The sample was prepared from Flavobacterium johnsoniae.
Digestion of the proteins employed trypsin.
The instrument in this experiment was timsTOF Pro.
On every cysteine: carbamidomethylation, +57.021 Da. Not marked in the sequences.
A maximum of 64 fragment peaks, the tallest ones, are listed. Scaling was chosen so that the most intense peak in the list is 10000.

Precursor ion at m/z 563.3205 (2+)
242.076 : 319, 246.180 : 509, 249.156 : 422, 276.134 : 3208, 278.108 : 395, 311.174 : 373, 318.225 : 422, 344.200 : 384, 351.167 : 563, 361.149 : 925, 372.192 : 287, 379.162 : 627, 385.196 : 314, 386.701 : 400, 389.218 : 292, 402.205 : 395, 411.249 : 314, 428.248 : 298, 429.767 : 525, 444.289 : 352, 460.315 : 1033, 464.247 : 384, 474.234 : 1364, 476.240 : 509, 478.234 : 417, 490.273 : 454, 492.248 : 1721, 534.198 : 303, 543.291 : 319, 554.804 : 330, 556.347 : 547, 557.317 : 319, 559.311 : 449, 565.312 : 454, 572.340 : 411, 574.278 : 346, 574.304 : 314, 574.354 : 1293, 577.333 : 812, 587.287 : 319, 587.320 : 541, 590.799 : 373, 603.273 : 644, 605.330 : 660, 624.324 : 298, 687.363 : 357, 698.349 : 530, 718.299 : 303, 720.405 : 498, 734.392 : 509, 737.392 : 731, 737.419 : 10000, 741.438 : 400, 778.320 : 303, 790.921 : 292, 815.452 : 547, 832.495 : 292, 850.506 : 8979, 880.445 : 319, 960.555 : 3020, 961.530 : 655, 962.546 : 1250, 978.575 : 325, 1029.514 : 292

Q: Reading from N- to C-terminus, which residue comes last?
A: K, lysine.

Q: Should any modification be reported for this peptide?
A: Modifications to report: none.

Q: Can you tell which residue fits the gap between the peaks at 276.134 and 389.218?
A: A residue mass of 113.084, that of leucine or isoleucine (L/I), matches the observed gap of 113.084.

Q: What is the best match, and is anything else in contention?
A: FQIYNTLVK
Probability: 99%
Other contenders: none found

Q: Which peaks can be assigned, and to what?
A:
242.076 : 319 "n/a", 246.180 : 509 "y2", 249.156 : 422 "n/a", 276.134 : 3208 "b2", 278.108 : 395 "n/a", 311.174 : 373 "n/a", 318.225 : 422 "n/a", 344.200 : 384 "n/a", 351.167 : 563 "n/a", 361.149 : 925 "int YNT-H2O", 372.192 : 287 "b3-NH3", 379.162 : 627 "int YNT", 385.196 : 314 "n/a", 386.701 : 400 "n/a", 389.218 : 292 "b3", 402.205 : 395 "n/a", 411.249 : 314 "n/a", 428.248 : 298 "int NTLV", 429.767 : 525 "n/a", 444.289 : 352 "n/a", 460.315 : 1033 "y4", 464.247 : 384 "n/a", 474.234 : 1364 "n/a", 476.240 : 509 "n/a", 478.234 : 417 "n/a", 490.273 : 454 "n/a", 492.248 : 1721 "int IYNT", 534.198 : 303 "n/a", 543.291 : 319 "n/a", 554.804 : 330 "precursor-NH3²⁺", 556.347 : 547 "y5-H2O", 557.317 : 319 "n/a", 559.311 : 449 "n/a", 565.312 : 454 "n/a", 572.340 : 411 "n/a", 574.278 : 346 "n/a", 574.304 : 314 "n/a", 574.354 : 1293 "y5", 577.333 : 812 "n/a", 587.287 : 319 "n/a", 587.320 : 541 "n/a", 590.799 : 373 "n/a", 603.273 : 644 "n/a", 605.330 : 660 "n/a", 624.324 : 298 "n/a", 687.363 : 357 "n/a", 698.349 : 530 "n/a", 718.299 : 303 "n/a", 720.405 : 498 "y6-NH3", 734.392 : 509 "n/a", 737.392 : 731 "n/a", 737.419 : 10000 "y6", 741.438 : 400 "n/a", 778.320 : 303 "n/a", 790.921 : 292 "n/a", 815.452 : 547 "n/a", 832.495 : 292 "y7-H2O", 850.506 : 8979 "y7", 880.445 : 319 "b7", 960.555 : 3020 "y8-H2O", 961.530 : 655 "b8-H2O", 962.546 : 1250 "n/a", 978.575 : 325 "y8", 1029.514 : 292 "n/a"

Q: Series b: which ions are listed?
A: b2, b3 and b7.